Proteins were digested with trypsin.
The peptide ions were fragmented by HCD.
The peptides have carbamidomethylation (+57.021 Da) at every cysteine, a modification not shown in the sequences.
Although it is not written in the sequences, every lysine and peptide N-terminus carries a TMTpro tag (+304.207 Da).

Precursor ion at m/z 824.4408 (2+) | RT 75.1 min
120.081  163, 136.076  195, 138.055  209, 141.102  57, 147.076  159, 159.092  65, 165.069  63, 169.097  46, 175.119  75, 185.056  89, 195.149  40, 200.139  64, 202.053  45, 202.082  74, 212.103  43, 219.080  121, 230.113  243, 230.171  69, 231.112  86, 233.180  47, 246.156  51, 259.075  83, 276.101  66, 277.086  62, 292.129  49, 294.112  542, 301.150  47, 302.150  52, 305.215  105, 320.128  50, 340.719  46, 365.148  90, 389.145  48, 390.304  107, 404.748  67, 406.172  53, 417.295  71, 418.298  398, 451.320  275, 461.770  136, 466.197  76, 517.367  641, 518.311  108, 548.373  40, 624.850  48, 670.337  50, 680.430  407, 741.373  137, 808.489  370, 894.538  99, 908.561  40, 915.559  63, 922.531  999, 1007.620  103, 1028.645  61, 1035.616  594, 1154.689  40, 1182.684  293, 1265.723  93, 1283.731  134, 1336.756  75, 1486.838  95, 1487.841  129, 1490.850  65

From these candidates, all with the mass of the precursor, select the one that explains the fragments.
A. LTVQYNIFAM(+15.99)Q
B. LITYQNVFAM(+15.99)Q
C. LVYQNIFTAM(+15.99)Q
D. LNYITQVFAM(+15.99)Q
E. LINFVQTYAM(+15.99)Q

Choice C (LVYQNIFTAM(+15.99)Q). Match counts for b and y ions: 5 for A, 5 for B, 12 for C, 6 for D and 5 for E.

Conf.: confident
Annotation: 120.08: immonium F | 136.08: immonium Y | 147.08: y1 | 219.08: internal-AM(+15.99) | 230.11: y2-CH4SO | 276.10: y2-H2O | 277.09: y2-NH3 | 292.13: internal-YQ | 294.11: y2 | 301.15: y3-CH4SO | 305.22: cleaved tag | 320.13: internal-TAM(+15.99) | 365.15: y3 | 390.30: a1 | 406.17: internal-YQN | 418.30: b1 | 466.20: y4 | 517.37: b2 | 680.43: b3 | 808.49: b4 | 894.54: a5 | 922.53: b5 | 1007.62: a6 | 1035.62: b6 | 1154.69: a7 | 1182.68: b7 | 1265.72: b8-H2O | 1283.73: b8 | 1336.76: b9-H2O